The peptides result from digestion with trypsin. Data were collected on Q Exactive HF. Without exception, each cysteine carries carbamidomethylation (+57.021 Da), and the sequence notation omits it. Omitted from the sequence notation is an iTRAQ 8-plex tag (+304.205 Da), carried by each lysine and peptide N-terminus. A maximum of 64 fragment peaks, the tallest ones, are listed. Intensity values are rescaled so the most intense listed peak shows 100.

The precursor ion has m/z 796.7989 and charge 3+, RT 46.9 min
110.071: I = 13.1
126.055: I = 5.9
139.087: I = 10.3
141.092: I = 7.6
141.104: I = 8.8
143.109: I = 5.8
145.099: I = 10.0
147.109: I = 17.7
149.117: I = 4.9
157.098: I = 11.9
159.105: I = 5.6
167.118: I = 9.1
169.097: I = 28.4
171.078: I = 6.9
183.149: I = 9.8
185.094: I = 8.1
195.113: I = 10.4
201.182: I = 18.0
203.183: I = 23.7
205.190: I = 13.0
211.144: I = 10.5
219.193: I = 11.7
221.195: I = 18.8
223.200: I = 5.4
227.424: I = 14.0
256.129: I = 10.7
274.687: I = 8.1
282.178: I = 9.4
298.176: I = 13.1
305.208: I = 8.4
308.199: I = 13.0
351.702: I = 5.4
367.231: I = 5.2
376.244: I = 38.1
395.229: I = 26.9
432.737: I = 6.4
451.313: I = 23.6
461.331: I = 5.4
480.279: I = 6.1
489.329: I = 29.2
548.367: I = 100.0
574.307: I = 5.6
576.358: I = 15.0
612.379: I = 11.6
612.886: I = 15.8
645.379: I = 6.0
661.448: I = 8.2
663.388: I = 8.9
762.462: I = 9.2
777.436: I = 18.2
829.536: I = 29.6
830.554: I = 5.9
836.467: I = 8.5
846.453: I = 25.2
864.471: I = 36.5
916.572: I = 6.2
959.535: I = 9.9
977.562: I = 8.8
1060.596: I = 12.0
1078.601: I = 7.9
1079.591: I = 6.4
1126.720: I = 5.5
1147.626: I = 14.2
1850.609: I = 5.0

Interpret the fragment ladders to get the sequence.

A neutral mass of 2387.375 Da follows from the precursor at m/z 796.7989 with charge 3+.

Take water plus a proton (19.018) as the start and read the y series from the C-terminus:
y1 451.313: +432.295 = K(+304.21)
y2 548.367: +97.054 = P
y3 661.448: +113.081 = L/I
y5 829.536: +168.088 = tentatively A + P, order unknown
y6 916.572: +87.036 = S
y8 1126.720: +210.148 = tentatively L/I + P, order unknown
MH+ minus the last y ion: 1261.66 = unidentified residues

Reading from the N-terminal end, the b series starts at a proton (1.007):
b1 376.244: +375.237 = A with the terminal +304.21
b2 489.329: +113.085 = L/I
b3 576.358: +87.029 = S
b4 663.388: +87.030 = S
b? 777.436: +114.048 = maybe N, or G + G
b? 864.471: +87.035 = S
b? 977.562: +113.091 = L/I
b? 1078.601: +101.039 = T

Between the cleavages of b 1078.601 and y 1126.720, by the precursor mass: 184.07 = tentatively P + S, order unknown

Sequence with mass gaps: ALSS[114.048]SLT[184.07][210.148]S[168.088]LPK. L = Leu or Ile.

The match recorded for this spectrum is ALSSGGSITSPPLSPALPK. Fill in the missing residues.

GG accounts for the 114.048 gap (calc. 114.043).
SP accounts for the 184.07 gap (calc. 184.085).
PL accounts for the 210.148 gap (calc. 210.137).
PA accounts for the 168.088 gap (calc. 168.090).
Whole peptide: calculated 2387.389 Da, measured 2387.375.

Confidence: confident
Matched peaks: {"169.097": "int. PA", "183.149": "int. PL-28", "195.113": "int. PP", "211.144": "int. PL", "256.129": "int. SPA", "274.687": "y2^2", "282.178": "int. PAL", "298.176": "int. PLS", "305.208": "whole tag", "376.244": "b1", "451.313": "y1", "461.331": "a2", "489.329": "b2", "548.367": "y2", "576.358": "b3", "612.379": "y9^2", "612.886": "y9^2 iso1", "645.379": "b4-18", "661.448": "y3", "663.388": "b4", "777.436": "b6", "829.536": "y5", "836.467": "a7", "846.453": "b7-18", "864.471": "b7", "916.572": "y6", "959.535": "b8-18", "977.562": "b8", "1060.596": "b9-18", "1078.601": "b9", "1126.720": "y8", "1147.626": "b10-18"}